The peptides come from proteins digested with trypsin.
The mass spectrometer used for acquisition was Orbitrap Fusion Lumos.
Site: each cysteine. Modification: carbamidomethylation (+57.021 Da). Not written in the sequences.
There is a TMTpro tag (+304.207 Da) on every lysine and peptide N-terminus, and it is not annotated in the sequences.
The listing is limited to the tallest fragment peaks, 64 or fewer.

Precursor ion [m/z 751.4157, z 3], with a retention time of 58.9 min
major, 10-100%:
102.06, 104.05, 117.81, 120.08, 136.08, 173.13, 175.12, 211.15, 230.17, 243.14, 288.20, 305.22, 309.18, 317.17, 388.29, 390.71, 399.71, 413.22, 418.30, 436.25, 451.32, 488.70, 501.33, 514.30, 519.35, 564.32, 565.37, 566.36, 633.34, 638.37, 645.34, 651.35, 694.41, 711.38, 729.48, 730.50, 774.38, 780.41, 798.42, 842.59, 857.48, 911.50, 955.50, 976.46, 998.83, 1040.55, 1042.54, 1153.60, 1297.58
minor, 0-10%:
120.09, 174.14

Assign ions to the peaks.
ion	m/z
y1	175.12
y2	288.20
y4	514.30
y5	645.34
y6	774.38
y8	976.46
y11	1297.58
b1	418.30
b2	519.35
b4	729.48
b2-H2O	501.33
immonium E	102.06
immonium M	104.05
immonium F	120.08
tag ion	305.22

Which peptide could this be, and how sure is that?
{"LTPLLLSSFSDEMPEIR": "high"}

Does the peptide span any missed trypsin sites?
It has none.